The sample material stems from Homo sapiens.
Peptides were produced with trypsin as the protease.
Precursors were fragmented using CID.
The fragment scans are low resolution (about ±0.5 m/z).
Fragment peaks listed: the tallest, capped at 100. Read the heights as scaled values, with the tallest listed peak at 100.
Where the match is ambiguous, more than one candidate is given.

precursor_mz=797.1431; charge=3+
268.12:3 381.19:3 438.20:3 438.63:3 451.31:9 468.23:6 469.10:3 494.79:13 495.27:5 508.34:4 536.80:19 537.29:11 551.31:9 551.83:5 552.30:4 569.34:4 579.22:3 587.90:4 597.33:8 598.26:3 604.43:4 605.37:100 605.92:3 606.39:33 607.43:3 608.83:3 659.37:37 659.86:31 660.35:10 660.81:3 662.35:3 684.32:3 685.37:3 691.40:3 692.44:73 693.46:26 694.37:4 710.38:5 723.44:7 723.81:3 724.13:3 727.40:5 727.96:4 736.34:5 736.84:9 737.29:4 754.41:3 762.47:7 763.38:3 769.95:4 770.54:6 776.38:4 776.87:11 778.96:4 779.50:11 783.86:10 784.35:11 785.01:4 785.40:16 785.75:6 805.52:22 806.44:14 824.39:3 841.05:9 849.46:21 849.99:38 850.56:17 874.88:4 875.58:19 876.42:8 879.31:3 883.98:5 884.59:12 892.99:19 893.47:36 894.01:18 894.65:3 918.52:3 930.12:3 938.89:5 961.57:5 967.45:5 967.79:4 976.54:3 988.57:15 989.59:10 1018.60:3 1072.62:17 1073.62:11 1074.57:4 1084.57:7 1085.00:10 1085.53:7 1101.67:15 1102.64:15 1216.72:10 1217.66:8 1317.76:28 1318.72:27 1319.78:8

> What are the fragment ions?
y1 = 451.31; b6 2+ = 494.79; y2 = 508.34; y8 2+ = 536.80; b7 2+ = 551.31; y3 = 605.37; b8 2+ = 608.83; b9 2+ = 659.37; y4 = 692.44; y4 isotope = 693.46; b11 2+ = 736.84; b4 = 762.47; b4 isotope = 763.38; b12-H2O 2+ = 783.86; y5 = 805.52; y5 isotope = 806.44; b13 2+ = 849.99; b5 = 875.58; b5 isotope = 876.42; b14 2+ = 893.47; y6 = 918.52; b6 = 988.57; b6 isotope = 989.59; y8 = 1072.62; y8 isotope = 1073.62; b7 = 1101.67; b8 = 1216.72; b8 isotope = 1217.66; b9 = 1317.76; b9 isotope = 1318.72

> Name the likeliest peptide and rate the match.
(tmtpro)-ETQVILLDTPGIISPGK(tmtpro)
Estimated probability: 0.99

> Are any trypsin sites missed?
The peptide contains none.

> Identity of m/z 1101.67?
The annotation at m/z 1101.67 is b7, which stands for the first 7 residues (ETQVILL), charge 1+.

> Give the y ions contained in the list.
y1, y2, y3, y4, y5, y6 and y8.

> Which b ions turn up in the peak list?
b4, b5, b6, b7, b8, b9, b11, b13 and b14.